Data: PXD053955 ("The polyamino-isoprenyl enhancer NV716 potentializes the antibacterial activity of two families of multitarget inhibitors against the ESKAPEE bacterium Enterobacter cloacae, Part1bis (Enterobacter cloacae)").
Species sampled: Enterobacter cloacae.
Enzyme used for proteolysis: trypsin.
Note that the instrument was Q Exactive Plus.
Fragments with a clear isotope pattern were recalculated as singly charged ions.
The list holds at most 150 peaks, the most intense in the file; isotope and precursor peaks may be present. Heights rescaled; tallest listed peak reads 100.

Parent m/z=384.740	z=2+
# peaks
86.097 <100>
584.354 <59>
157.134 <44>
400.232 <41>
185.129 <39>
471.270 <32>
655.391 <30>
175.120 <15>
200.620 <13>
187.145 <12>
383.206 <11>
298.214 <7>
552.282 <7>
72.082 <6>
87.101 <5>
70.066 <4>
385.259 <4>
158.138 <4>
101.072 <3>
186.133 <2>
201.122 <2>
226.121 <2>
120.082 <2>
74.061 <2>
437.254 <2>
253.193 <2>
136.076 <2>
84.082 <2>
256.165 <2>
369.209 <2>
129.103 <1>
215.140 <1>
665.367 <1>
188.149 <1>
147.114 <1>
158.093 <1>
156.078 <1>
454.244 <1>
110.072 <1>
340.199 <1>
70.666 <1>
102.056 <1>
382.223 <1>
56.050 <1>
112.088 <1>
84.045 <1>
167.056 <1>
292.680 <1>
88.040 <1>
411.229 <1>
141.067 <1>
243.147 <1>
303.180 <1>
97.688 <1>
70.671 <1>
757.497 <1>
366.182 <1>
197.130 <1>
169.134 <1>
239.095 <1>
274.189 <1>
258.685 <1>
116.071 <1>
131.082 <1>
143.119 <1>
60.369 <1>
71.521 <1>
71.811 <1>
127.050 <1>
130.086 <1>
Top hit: LALAPQR (99%)
Mods: none | Monoisotopic mass: 767.4654 Da | Matched intensity: 81% | Backbone bonds with an ion: 6 of 6 | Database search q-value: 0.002 | Observed mass: 767.465 Da
Marked peaks:
- immonium P, 70.066
- immonium Q-NH3, 84.045
- immonium L/I, 86.097
- immonium L/I+i, 87.101
- immonium Q, 101.072
- immonium R-NH3, 112.088
- a2, 157.134
- y1-NH3, 158.093
- a2+i, 158.138
- y1, 175.120
- b2, 185.129
- b2+i, 186.133
- PQ internal, 226.121
- ALA internal, 256.165
- y5²⁺, 292.680
- b3, 298.214
- y2, 303.180
- y3-H2O, 382.223
- y3, 400.232
- y4-NH3, 454.244
- y4, 471.270
- y5, 584.354
- y6, 655.391